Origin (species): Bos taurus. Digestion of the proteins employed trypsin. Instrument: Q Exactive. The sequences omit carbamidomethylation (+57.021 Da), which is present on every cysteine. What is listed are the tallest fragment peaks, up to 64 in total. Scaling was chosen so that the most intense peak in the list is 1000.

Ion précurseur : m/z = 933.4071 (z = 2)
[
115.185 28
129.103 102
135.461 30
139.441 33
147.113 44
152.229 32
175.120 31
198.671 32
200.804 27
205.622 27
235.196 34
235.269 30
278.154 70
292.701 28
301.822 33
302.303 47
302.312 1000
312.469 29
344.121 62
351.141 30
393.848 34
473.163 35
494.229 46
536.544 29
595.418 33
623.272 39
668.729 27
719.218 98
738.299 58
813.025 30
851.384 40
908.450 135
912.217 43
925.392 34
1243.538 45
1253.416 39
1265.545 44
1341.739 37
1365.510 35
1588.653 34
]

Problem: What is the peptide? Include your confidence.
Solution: NNDEKYNHIDESEMK [99%]

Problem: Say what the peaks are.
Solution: 129.10 y1-H2O; 147.11 y1; 278.15 y2; 344.12 b3; 473.16 b4; 494.23 y4; 623.27 y5; 738.30 y6; 851.38 y7; 1243.54 b10; 1265.55 y10; 1588.65 b13

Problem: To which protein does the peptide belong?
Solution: Heat shock protein 105 kDa (HSPH1, Q0IIM3), residues 736 to 750.

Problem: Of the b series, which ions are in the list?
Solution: b3, b4, b10 and b13.

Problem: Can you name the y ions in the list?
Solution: y1, y2, y4, y5, y6, y7 and y10.